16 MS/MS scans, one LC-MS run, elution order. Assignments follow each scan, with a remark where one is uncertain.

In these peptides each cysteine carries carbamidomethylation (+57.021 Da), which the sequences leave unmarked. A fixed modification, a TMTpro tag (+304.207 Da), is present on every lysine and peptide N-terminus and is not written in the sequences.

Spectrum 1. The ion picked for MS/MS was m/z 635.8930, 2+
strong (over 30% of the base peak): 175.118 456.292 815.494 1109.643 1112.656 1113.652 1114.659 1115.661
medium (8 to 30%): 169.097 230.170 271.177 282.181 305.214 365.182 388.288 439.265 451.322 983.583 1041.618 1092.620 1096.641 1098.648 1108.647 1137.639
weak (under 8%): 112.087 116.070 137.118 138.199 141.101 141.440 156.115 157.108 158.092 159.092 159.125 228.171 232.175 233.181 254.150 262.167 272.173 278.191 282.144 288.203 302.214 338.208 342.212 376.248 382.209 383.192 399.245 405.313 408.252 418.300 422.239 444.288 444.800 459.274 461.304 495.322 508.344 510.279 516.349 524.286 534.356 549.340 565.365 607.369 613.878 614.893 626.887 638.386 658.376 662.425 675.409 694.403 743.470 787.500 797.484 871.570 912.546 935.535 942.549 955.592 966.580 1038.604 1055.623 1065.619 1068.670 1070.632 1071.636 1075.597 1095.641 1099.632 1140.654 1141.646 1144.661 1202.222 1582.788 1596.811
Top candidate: APQPRQIR at M+1
How sure: 0.35
Not ruled out: APQGRAIPR at M+1 (0.20); AIAPTPGALR (0.05)
The fragments do not clearly separate these candidates.
Measured neutral mass: 1269.771 Da (M+1 peak)
Annotation (top candidate):
112.087: immonium R-NH3
157.108: y1-H2O
158.092: y1-NH3
175.118: y1
271.177: y2-NH3
288.203: y2
305.214: intact tag
376.248: b1
399.245: y6++
626.887: precursor-NH3++
797.484: y6
1095.641: b7
1096.641: b7 iso1

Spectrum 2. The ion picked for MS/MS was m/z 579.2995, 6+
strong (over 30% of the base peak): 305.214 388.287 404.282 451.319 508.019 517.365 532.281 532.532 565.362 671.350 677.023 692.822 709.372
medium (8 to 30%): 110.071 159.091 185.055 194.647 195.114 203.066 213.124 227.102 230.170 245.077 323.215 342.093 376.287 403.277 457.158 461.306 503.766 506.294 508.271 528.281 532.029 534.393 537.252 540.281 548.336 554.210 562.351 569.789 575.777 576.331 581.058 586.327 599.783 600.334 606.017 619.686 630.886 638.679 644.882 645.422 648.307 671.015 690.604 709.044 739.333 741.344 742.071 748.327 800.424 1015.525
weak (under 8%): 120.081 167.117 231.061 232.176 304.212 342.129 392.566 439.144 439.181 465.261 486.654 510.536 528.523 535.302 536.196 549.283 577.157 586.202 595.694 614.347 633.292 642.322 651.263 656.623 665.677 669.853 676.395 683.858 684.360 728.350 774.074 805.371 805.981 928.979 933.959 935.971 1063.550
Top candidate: VIQWCTHHKDDPPPPEDDENK at M+1
How sure: 0.99
Mods: only the fixed ones | Elemental formula: C134[13C]21H236N34[15N]6O47S | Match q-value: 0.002 | Measured neutral mass: 3469.753 Da (M+1 peak) | Residues whose order the peaks leave open: W4-H8, P15-E19
Annotation:
110.071: immonium H
159.091: immonium W
305.214: intact tag
342.129: int. PED
376.287: a1
404.282: b1
439.181: int. PPED
451.319: y1
457.158: int. PEDD
517.365: b2
548.336: y2-NH3
554.210: int. PPEDD
565.362: y2
575.777: y7++
600.334: b9+++
638.679: b10+++
645.422: b3
651.263: int. PPPEDD
676.395: y3-H2O
677.023: b11+++
683.858: b8++
684.360: b8++ iso1
709.372: b12+++
774.074: b14+++
800.424: int. HKDD
1063.550: b12++

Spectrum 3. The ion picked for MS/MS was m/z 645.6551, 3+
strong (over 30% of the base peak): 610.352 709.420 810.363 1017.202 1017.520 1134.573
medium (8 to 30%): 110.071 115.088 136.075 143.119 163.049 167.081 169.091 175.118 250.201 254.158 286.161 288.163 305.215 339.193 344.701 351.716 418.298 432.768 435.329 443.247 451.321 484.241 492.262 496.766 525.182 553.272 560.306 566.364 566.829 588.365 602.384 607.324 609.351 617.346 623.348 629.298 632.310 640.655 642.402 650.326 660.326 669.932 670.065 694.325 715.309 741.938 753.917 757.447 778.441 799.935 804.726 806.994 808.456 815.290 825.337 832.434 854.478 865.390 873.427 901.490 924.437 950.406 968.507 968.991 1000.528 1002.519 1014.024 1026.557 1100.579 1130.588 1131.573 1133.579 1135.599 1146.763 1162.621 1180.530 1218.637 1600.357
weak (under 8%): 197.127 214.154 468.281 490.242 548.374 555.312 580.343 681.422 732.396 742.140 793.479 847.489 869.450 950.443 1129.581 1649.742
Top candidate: YAAVCVRCPGYGTR at M+1
How sure: 0.90
Mods: only the fixed ones | Elemental formula: C77[13C]7H133N23[15N]2O23S2 | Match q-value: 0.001 | Measured neutral mass: 1933.943 Da (M+1 peak) | Residues whose order the peaks leave open: G10-T13
Annotation:
136.075: immonium Y
175.118: y1
305.215: intact tag
468.281: b1
553.272: y5
610.352: b3
632.310: y6-H2O
650.326: y6
681.422: a4
709.420: b4
810.363: y7
869.450: b5
968.507: b6

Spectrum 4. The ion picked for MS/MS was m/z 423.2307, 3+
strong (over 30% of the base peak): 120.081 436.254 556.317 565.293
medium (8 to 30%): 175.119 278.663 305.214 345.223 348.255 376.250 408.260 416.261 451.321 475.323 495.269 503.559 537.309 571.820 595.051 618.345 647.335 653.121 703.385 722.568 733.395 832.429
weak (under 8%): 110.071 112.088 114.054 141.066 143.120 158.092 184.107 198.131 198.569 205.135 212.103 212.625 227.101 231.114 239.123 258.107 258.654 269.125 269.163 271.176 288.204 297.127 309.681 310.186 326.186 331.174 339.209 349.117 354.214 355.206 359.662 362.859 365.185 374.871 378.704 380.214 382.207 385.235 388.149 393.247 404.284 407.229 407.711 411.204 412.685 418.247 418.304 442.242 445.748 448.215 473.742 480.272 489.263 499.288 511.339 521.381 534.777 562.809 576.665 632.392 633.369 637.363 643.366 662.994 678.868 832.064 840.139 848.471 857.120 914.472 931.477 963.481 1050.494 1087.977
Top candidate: MEFGT(-h2o)AGLR
How sure: 0.90
Mods: dehydration on T5 | Elemental formula: C50[13C]7H91N13[15N]2O15S | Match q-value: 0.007 | Measured neutral mass: 1266.670 Da | Residues whose order the peaks leave open: G4-T5
Annotation:
112.088: immonium R-NH3
120.081: immonium F
141.066: int. GT(-h2o)
158.092: y1-NH3
175.119: y1
212.103: int. GT(-h2o)A
269.125: int. GT(-h2o)AG
271.176: y2-NH3
278.663: y6++
288.204: y2
305.214: intact tag
345.223: y3
407.711: y8-H2O++
408.260: a1
416.261: y4
436.254: b1
556.317: y6
565.293: b2
703.385: y7
832.429: y8

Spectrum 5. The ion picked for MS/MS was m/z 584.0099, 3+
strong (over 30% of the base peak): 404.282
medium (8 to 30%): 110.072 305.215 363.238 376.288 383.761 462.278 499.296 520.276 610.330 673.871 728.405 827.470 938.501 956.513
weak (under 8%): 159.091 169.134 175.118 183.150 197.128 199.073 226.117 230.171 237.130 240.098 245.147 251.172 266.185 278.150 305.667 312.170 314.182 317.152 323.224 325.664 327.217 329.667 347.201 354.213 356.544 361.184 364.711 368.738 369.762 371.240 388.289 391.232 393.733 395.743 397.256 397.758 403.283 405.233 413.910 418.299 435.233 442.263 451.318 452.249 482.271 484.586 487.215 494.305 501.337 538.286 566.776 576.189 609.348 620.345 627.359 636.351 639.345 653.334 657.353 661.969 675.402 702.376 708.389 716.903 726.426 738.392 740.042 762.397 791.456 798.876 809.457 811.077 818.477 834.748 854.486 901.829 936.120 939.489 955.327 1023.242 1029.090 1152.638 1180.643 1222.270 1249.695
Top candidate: VPPT(-h2o)LEVTQQPVR
How sure: 0.85
Mods: dehydration on T4 | Elemental formula: C73[13C]7H133N19[15N]2O22 | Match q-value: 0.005 | Measured neutral mass: 1749.008 Da | Residues whose order the peaks leave open: T4-L5, P11-V12
Annotation:
169.134: int. T(-h2o)L-CO
175.118: y1
197.128: int. T(-h2o)L
226.117: int. QP
278.150: int. PPT(-h2o)
305.215: intact tag
305.667: y5-NH3++
314.182: y5++
354.213: y3-NH3
364.711: y6++
371.240: y3
376.288: a1
391.232: int. PPT(-h2o)L
404.282: b1
405.233: y7-H2O++
482.271: y4-NH3
499.296: y4
501.337: b2
520.276: int. PPT(-h2o)LE
610.330: y5-NH3
627.359: y5
673.871: y12++
728.405: y6
809.457: y7-H2O
827.470: y7
938.501: y8-H2O
939.489: y8-NH3
956.513: y8
1152.638: y10
1249.695: y11

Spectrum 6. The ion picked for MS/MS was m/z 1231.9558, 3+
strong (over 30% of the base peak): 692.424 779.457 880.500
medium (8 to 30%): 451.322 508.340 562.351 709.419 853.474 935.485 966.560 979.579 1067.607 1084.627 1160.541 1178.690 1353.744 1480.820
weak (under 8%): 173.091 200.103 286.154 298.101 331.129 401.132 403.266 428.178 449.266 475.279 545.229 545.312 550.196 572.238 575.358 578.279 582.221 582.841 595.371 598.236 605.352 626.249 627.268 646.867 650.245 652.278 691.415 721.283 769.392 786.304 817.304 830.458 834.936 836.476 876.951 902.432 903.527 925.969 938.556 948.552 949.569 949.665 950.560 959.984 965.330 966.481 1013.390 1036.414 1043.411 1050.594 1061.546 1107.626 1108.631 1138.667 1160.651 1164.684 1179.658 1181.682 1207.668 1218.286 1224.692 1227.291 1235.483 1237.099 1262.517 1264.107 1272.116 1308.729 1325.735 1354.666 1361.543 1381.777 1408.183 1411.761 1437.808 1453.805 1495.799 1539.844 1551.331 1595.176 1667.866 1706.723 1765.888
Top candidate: LGSFGSITRQQEGEASSQDMTAQ(deam)VTSPSGK
How sure: 0.55
Not ruled out: LGSFGSITRQQ(deam)EGEASSQDMTAQVTSPSGK (0.15); LGSFGSITRQ(deam)QEGEASSQDMTAQVTSPSGK (0.15)
Measured neutral mass: 3692.846 Da
Annotation (top candidate):
173.091: int. TA
451.322: y1
508.340: y2
562.351: b3
595.371: y3
691.415: b4-H2O
692.424: y4
709.419: b4
779.457: y5
853.474: b6
880.500: y6
948.552: b7-H2O
966.560: b7
979.579: y7
1067.607: b8
1108.631: y8
1179.658: y9
1411.761: y11

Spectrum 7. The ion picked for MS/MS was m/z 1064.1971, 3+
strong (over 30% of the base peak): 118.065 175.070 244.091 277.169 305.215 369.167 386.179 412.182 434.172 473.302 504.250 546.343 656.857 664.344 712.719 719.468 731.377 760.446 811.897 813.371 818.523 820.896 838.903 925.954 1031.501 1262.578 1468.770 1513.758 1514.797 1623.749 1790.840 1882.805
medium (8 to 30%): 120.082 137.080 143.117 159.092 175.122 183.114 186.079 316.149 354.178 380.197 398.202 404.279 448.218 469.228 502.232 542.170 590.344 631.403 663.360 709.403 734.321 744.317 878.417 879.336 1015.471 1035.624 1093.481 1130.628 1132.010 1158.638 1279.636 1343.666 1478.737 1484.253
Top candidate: VTITVDEYSSNPTQAFTHYNINQSR at M+1
How sure: 0.90
Mods: only the fixed ones | Elemental formula: C133[13C]7H214N36[15N]2O47 | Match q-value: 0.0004 | Measured neutral mass: 3189.569 Da (M+1 peak) | Residues whose order the peaks leave open: T2-T4, D6-S10, P12-T13, Q14-A15, F16-T17, H18-Y19, N20-I21, N22-S24
Annotation:
120.082: immonium F
175.122: y1
305.215: intact tag
316.149: int. TVD
386.179: int. FTH
398.202: int. PTQA
404.279: b1
448.218: int. TQAF
504.250: y4
719.468: b4
731.377: y6
818.523: b5
838.903: y14++
1031.501: y8
1262.578: y10-NH3
1279.636: y10
1343.666: b21++
1478.737: y12
1513.758: b11
1790.840: y15

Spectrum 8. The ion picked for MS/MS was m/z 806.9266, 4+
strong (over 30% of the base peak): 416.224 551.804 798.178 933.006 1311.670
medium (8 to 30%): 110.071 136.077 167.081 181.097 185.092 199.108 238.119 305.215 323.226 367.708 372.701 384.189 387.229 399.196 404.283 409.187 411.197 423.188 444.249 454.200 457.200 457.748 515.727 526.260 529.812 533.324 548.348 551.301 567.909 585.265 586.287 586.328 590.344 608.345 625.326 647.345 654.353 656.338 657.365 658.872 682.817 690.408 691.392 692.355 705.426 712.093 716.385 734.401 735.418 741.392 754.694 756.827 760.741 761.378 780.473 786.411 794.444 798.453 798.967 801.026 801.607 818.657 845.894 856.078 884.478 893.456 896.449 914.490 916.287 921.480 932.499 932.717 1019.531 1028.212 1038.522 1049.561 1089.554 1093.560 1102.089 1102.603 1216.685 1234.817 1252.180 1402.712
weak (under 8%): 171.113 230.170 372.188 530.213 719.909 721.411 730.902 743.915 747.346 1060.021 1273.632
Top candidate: VEGGSPTLGLLGGSPSAQPGTGNVEAGIPSGR at M+1
How sure: 0.90
Mods: only the fixed ones | Elemental formula: C131[13C]7H228N38[15N]2O48 | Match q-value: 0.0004 | Measured neutral mass: 3223.677 Da (M+1 peak) | Residues whose order the peaks leave open: G4-S5, P6-T7, L8-G9, L10-Q18, P19-V24, G27-I28, P29-R32
Annotation:
305.215: intact tag
372.188: int. TGNV
384.189: int. PSAQ
399.196: y4-NH3
404.283: b1
416.224: y4
526.260: int. PGTGNV
533.324: b2
586.328: y6
590.344: b3
656.338: y14++
657.365: y7
716.385: b5-H2O
734.401: b5
786.411: y8
914.490: b7-H2O
932.499: b7
1038.522: y11-H2O
1102.603: b9
1311.670: y14

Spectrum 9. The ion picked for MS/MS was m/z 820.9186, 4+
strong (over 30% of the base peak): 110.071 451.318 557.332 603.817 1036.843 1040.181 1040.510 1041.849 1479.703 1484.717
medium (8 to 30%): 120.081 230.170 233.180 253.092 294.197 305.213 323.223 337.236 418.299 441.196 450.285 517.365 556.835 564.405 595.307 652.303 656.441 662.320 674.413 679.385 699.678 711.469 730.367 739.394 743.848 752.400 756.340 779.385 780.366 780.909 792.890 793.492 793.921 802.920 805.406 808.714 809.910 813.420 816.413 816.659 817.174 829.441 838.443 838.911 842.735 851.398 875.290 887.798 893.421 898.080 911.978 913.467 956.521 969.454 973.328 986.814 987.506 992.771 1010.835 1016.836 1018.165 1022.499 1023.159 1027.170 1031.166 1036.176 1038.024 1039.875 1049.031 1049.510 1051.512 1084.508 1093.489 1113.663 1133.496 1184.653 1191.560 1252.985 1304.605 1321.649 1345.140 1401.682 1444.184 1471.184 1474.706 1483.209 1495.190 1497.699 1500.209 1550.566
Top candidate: LVRPEVDVMCTAFHDNEETFLK with a sodium ion in place of a proton (+21.982 Da) (unlocalised)
How sure: 0.90
Measured neutral mass: 3279.645 Da
Annotation:
110.071: immonium H
120.081: immonium F
305.213: intact tag
337.236: b3++
418.299: b1
441.196: int. PEVD
450.285: b5++
451.318: y1
517.365: b2
557.332: b7++
564.405: y2
595.307: y7-NH3++
603.817: y7++
656.441: b3-NH3
711.469: y3
730.367: b16+++
752.400: b10++
793.921: b11-H2O++
802.920: b11++
816.413: precursor-H2O++++
816.659: precursor-NH3++++
829.441: b12-H2O++
838.443: b12++
838.911: y11++
911.978: b13++
969.454: y13++
1038.024: b15++
1084.508: y15++
1113.663: b7
1133.496: y16-NH3++
1191.560: y17++
1304.605: y19++
1321.649: y8

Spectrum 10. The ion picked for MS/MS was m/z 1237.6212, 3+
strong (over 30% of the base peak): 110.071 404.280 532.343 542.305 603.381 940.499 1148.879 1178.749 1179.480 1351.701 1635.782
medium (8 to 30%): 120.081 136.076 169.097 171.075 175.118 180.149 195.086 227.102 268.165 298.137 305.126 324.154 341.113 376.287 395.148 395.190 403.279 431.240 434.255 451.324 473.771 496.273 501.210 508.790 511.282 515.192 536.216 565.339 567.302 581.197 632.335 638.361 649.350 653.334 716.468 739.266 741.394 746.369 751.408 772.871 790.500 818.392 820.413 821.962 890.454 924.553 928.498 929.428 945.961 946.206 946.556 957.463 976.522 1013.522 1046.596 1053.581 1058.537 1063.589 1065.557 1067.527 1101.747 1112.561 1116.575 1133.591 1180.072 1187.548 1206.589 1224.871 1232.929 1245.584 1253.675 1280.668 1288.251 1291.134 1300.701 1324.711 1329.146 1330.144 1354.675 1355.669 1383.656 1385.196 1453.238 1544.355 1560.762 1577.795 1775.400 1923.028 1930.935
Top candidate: VQALNDMGFAPEPAVVMGHSGEDLPMVAPGNVR at M+1
How sure: 0.90
Mods: only the fixed ones | Elemental formula: C155[13C]7H258N42[15N]2O49S3 | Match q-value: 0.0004 | Measured neutral mass: 3709.842 Da (M+1 peak) | Residues whose order the peaks leave open: N5-G8, P11-E12, P13-M17, G18-S20, G21-D23, P25-A28, P29-V32
Annotation:
110.071: immonium H
120.081: immonium F
175.118: y1
268.165: int. PAV
298.137: int. APE
324.154: int. PEP
376.287: a1
395.190: int. APEP
404.280: b1
532.343: b2
542.305: y5
603.381: b3
716.468: b4
818.392: y16++
928.498: b6-NH3
940.499: y9
1053.581: y10
1058.537: y21-NH3++
1116.575: b8-NH3
1133.591: b8
1180.072: y23++
1206.589: y24-H2O++
1280.668: b9
1329.146: b23++
1351.701: b10
1354.675: y13
1355.669: y13 iso1
1560.762: b12-NH3
1577.795: b12
1635.782: y16

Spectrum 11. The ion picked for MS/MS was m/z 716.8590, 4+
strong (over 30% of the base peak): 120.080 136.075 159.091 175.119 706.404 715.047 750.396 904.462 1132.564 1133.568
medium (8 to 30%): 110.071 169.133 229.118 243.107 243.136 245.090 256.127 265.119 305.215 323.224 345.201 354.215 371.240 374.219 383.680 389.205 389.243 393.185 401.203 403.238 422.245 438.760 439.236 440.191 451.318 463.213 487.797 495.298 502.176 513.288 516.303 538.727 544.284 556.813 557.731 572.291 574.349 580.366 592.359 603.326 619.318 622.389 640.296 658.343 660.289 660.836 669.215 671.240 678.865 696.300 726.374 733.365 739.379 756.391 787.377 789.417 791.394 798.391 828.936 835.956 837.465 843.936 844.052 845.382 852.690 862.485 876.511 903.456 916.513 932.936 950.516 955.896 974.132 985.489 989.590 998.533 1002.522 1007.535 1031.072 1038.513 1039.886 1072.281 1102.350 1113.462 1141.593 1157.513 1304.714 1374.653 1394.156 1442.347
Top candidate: SISNVALADEGEYTCSIFTMPVR
How sure: 0.99
Mods: only the fixed ones | Elemental formula: C118[13C]7H199N29[15N]2O41S2 | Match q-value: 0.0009 | Measured neutral mass: 2863.407 Da | Cleavage: one end was not made by the enzyme | Residues whose order the peaks leave open: S1-S3, V5-A6, A8-D9, G11-E12, Y13-C15, S16-I17, T19-M20, P21-V22
Annotation:
120.080: immonium F
136.075: immonium Y
175.119: y1
305.215: intact tag
354.215: y3-NH3
371.240: y3
574.349: b3-H2O
592.359: b3
603.326: y5
706.404: b4
733.365: y6-NH3
750.396: y6
845.382: y14++
876.511: b6
950.516: y8
989.590: b7
1304.714: b10
1374.653: y11

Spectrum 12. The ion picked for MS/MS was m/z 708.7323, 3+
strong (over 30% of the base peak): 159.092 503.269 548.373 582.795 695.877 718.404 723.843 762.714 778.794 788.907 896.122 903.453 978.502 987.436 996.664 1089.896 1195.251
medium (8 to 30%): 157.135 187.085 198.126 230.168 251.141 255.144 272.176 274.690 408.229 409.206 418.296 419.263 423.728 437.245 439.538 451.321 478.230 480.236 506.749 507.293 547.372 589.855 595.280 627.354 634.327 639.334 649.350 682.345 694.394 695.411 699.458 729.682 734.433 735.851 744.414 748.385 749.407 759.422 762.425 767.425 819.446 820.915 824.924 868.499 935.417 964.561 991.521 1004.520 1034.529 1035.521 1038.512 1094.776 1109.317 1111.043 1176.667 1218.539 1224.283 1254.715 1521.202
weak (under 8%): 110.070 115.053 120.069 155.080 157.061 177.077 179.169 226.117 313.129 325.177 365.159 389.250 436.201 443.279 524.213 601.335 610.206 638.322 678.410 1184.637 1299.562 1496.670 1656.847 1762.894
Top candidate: NQ(deam)TLTDWLLDAPK
How sure: 0.50
Not ruled out: N(deam)QTLTDWLLDAPK (0.50)
These differ only in where the modification sits.
Measured neutral mass: 2123.175 Da
Annotation (top candidate):
159.092: immonium W
274.690: y2++
419.263: b1
451.321: y1
548.373: y2
649.350: b3
734.433: y4
744.414: b4-H2O
762.425: b4
978.502: b6
1656.847: b12-NH3

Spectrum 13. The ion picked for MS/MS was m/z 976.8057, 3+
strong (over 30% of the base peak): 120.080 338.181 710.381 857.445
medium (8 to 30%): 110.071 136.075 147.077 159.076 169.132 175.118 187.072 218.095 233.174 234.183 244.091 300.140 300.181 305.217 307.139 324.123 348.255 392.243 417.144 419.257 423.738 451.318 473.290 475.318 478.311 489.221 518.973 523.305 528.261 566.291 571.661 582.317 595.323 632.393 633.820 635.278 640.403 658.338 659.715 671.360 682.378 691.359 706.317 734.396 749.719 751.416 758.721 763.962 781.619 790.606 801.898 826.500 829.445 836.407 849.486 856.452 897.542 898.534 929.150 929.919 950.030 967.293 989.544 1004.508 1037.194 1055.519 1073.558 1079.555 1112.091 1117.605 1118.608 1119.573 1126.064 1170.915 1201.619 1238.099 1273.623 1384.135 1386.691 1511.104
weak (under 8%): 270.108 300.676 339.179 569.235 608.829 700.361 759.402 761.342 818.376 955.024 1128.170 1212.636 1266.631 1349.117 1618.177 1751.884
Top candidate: NYQFFIGENMNPDGM(ox)VALLDYR at M+1
How sure: 0.50
Not ruled out: NYQFFIGENM(ox)NPDGMVALLDYR at M+1 (0.30); NYQFFIGENMNP(ox)DGMVALLDYR at M+1 (0.05)
These differ only in where the modification sits.
Measured neutral mass: 2927.395 Da (M+1 peak)
Annotation (top candidate):
120.080: immonium F
136.075: immonium Y
175.118: y1
270.108: int. PDG
338.181: y2
417.144: int. PDGM(ox)
419.257: b1
566.291: y4
582.317: b2
682.378: a3
710.381: b3
829.445: a4
849.486: y7
857.445: b4
989.544: y9-CH4SO
1004.508: b5
1117.605: b6
1118.608: b6 iso1
1201.619: y11-CH4SO

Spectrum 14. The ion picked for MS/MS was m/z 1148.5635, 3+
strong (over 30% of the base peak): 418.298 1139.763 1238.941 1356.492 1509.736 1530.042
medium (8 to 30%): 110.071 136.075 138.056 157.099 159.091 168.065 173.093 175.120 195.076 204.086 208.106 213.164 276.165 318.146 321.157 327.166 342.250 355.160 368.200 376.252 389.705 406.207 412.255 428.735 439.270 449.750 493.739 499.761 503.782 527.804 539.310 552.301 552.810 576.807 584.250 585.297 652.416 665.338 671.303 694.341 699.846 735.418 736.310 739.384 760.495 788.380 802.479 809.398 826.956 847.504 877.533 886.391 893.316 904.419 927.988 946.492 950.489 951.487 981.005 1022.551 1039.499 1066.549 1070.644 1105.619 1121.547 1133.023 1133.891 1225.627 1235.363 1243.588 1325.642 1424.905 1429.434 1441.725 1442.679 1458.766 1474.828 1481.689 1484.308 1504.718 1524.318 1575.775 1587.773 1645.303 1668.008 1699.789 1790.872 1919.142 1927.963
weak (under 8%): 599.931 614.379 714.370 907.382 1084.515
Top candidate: LPGFTETAACM(ox)PTGLAPEQEAQMVQAAFR at M+1
How sure: 0.40
Not ruled out: LP(ox)GFTETAACMPTGLAPEQEAQMVQAAFR at M+1 (0.10); LPGFTETAACMP(ox)TGLAPEQEAQMVQAAFR at M+1 (0.10)
These differ only in where the modification sits.
Measured neutral mass: 3442.669 Da (M+1 peak)
Annotation (top candidate):
175.120: y1
418.298: b1
788.380: y14++
802.479: b5-H2O
950.489: y8
951.487: y8 iso1
1481.689: b11-H2O
1504.718: y13
1575.775: y14

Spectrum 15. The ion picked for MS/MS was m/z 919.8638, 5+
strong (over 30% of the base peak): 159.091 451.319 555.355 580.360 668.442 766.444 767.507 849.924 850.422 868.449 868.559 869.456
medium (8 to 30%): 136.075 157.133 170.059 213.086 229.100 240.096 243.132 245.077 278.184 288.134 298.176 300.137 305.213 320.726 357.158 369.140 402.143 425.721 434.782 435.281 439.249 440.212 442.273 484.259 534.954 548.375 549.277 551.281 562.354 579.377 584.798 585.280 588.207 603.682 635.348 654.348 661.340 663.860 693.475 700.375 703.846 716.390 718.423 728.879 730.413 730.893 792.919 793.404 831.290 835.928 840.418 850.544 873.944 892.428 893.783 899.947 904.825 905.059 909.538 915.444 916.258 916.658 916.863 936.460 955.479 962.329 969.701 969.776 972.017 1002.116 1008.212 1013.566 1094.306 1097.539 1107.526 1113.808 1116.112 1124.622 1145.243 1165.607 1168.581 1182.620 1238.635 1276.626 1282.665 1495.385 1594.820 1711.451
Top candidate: HLIVTPSGCGEQN(deam)MIGMTPTVIAVHYLDETEQWEK at M+2
How sure: 0.80
Not ruled out: HLIVTPSGCGEQ(deam)NMIGMTPTVIAVHYLDETEQWEK at M+2 (0.10)
Measured neutral mass: 4594.283 Da (M+2 peak)
Annotation (top candidate):
136.075: immonium Y
159.091: immonium W
278.184: b2++
298.176: int. VTP
305.213: intact tag
402.143: int. PSGC
434.782: b5++
435.281: b5++ iso1
442.273: b1
451.319: y1
555.355: b2
562.354: y2-H2O
580.360: y2
588.207: int. PSGCGE
635.348: b9++
663.860: b10++
668.442: b3
766.444: y3
767.507: b4
849.924: b13++
850.422: b13++ iso1
850.544: b5-H2O
868.559: b5
915.444: b14++
1107.526: b18-H2O++
1276.626: b32+++

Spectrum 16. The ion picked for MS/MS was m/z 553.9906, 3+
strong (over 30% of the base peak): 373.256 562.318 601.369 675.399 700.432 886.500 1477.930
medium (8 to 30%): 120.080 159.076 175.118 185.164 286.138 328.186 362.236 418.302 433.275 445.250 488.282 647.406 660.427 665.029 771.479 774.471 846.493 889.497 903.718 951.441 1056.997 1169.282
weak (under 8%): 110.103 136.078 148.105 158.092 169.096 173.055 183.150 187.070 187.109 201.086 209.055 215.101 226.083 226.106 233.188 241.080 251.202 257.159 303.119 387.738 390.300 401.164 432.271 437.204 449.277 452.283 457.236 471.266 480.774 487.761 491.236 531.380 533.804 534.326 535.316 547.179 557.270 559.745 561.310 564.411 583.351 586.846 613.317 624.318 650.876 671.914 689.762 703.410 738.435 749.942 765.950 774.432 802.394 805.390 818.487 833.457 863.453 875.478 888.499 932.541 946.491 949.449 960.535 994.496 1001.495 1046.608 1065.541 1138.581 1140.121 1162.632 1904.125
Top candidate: GAELVDAVLDVVR
How sure: 0.99
Mods: only the fixed ones | Elemental formula: C67[13C]7H127N17[15N]2O23 | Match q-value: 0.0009 | Measured neutral mass: 1658.950 Da | Cleavage: one end was not made by the enzyme | Residues whose order the peaks leave open: none
Annotation:
158.092: y1-NH3
159.076: int. DA-CO
175.118: y1
187.070: int. DA
187.109: int. VD-CO
201.086: int. AE
215.101: int. VD
257.159: y2-NH3
286.138: int. VDA
328.186: int. LVD
362.236: b1
373.256: y3
433.275: b2
488.282: y4
534.326: a3
562.318: b3
583.351: y5-H2O
601.369: y5
647.406: a4
675.399: b4
700.432: y6
771.479: y7
774.471: b5
886.500: y8
889.497: b6
932.541: a7
960.535: b7

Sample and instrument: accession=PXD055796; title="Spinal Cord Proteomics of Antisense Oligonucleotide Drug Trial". The sample originates from Homo sapiens. Urea lysis, LysC/trypsin digestion, HLB desalting, TMT labelling with a pooled internal standard per batch, high-pH reversed-phase offline fractionation, nano C18 180-min gradient, data-dependent HCD MS/MS on Orbitrap Astral. Sample details: run type: fraction series; material: spinal cord tissue; extract: high-pH reversed-phase peptide fraction; fraction: 86. Proteolysis: trypsin. Instrument and fragmentation method: Orbitrap Astral, HCD.